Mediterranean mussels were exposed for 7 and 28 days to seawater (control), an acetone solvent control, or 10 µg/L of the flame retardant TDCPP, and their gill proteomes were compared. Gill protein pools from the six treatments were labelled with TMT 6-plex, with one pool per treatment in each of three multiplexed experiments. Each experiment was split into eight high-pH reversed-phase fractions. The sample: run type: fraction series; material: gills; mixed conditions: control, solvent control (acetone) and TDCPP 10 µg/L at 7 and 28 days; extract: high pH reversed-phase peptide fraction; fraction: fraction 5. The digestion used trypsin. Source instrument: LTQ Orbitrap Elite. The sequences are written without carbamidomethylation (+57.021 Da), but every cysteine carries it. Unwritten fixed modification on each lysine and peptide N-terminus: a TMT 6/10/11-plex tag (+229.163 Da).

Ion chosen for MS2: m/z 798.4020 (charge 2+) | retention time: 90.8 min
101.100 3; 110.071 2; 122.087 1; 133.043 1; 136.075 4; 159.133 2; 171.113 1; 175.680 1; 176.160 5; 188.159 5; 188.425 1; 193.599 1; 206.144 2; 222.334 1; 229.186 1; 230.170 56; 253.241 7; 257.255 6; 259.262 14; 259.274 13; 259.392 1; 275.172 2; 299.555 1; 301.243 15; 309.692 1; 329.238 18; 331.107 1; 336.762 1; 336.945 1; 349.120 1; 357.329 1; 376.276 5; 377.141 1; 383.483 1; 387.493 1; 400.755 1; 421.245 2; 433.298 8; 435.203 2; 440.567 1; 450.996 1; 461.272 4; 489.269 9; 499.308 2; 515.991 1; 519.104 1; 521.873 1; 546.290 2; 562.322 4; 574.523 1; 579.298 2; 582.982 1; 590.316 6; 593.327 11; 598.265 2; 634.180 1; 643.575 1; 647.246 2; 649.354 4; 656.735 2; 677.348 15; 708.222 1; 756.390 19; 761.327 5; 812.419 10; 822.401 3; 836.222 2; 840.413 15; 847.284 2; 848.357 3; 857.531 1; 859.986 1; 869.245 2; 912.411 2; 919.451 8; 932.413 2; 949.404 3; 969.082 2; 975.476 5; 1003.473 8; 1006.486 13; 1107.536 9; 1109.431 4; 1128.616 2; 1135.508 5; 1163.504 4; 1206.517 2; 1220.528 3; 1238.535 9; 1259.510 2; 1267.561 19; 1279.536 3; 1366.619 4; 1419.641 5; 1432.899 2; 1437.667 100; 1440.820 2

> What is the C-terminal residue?
Lysine (K).

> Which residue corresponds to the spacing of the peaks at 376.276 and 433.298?
The spacing comes out at 57.022. That corresponds to glycine (G), residue mass 57.021.

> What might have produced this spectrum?
VCTSYYCGK (prob. 99%)

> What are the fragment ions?
376.276 (y(1)); 433.298 (y(2)); 593.327 (y(3)); 756.390 (y(4)); 919.451 (y(5)); 1006.486 (y(6)); 1107.536 (y(7)); 1267.561 (y(8)); 329.238 (b(1)); 489.269 (b(2)); 590.316 (b(3)); 677.348 (b(4)); 840.413 (b(5)); 1003.473 (b(6)); 1163.504 (b(7)); 1220.528 (b(8)); 822.401 (b(5)-H2O); 301.243 (a(1)); 461.272 (a(2)); 562.322 (a(3)); 649.354 (a(4)); 812.419 (a(5)); 975.476 (a(6)); 1135.508 (a(7)); 331.107 (internal-CTS-H2O); 349.120 (internal-CTS); 133.043 (immonium C(cam)); 136.075 (immonium Y); 230.170 (whole tag)

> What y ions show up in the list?
y1, y2, y3, y4, y5, y6, y7 and y8.

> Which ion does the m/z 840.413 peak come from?
It is b(5) at m/z 840.413: the first 5 residues (VCTSY), charge 1+.

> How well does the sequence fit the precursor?
Calculated m/z: 798.4017; error: +0.3 ppm.

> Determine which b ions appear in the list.
b1, b2, b3, b4, b5, b6, b7 and b8.